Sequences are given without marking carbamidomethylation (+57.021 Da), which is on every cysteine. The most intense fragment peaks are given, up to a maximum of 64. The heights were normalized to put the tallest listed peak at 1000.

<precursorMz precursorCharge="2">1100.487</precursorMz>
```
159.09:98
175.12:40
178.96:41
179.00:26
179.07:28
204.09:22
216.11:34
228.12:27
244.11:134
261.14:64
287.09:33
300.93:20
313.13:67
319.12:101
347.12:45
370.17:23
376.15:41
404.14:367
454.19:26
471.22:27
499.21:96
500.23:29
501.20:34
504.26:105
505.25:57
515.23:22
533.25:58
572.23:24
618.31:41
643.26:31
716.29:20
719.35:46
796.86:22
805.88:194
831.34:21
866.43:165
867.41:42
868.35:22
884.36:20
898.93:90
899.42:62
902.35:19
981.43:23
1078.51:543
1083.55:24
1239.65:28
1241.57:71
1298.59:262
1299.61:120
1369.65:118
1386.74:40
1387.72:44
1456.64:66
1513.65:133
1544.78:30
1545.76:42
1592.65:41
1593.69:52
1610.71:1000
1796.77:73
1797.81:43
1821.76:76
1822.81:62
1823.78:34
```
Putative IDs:
1) GWCWPGSAGYPDFTNPTMR	0.99
Theoretical neutral mass: 2198.9302 Da; Explained intensity: 72%; Bond coverage: 15 of 18; From protein: Neutral alpha-glucosidase AB (GANAB, Q14697); Position in protein: 500-518; Taxon: Homo sapiens; Termini: one end was not made by the enzyme; Residues whose order the peaks leave open: G1-W2, P16-M18
What each peak is:
```
159.09:98 "W immonium"
175.12:40 "y1"
178.96:41 "?"
179.00:26 "?"
179.07:28 "?"
204.09:22 "?"
216.11:34 "a2"
228.12:27 "?"
244.11:134 "b2"
261.14:64 "?"
287.09:33 "?"
300.93:20 "?"
313.13:67 "?"
319.12:101 "internal-WC-CO"
347.12:45 "internal-WC"
370.17:23 "?"
376.15:41 "a3"
404.14:367 "b3"
454.19:26 "?"
471.22:27 "?"
499.21:96 "?"
500.23:29 "?"
501.20:34 "internal-CWPG"
504.26:105 "y4"
505.25:57 "?"
515.23:22 "?"
533.25:58 "?"
572.23:24 "?"
618.31:41 "y5"
643.26:31 "?"
716.29:20 "?"
719.35:46 "y6"
796.86:22 "y15-H2O²⁺"
805.88:194 "y15²⁺"
831.34:21 "b7"
866.43:165 "y7"
867.41:42 "?"
868.35:22 "?"
884.36:20 "b8-H2O"
898.93:90 "y16²⁺"
899.42:62 "?"
902.35:19 "b8"
981.43:23 "y8"
1078.51:543 "y9"
1083.55:24 "?"
1239.65:28 "?"
1241.57:71 "y10"
1298.59:262 "y11"
1299.61:120 "?"
1369.65:118 "y12"
1386.74:40 "?"
1387.72:44 "?"
1456.64:66 "y13"
1513.65:133 "y14"
1544.78:30 "?"
1545.76:42 "?"
1592.65:41 "?"
1593.69:52 "y15-NH3"
1610.71:1000 "y15"
1796.77:73 "?"
1797.81:43 "?"
1821.76:76 "?"
1822.81:62 "?"
1823.78:34 "?"
```

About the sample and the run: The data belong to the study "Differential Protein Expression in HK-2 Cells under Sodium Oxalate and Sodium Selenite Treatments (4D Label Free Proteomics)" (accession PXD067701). Organism of origin: Homo sapiens. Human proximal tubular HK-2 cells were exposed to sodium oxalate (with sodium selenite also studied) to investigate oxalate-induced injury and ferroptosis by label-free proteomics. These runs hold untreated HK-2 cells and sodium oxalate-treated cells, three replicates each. Conditions of this sample: strain: HK-2; material: cells; treatment: sodium oxalate. Protease: trypsin. Precursors were fragmented using HCD; instrument: Q Exactive.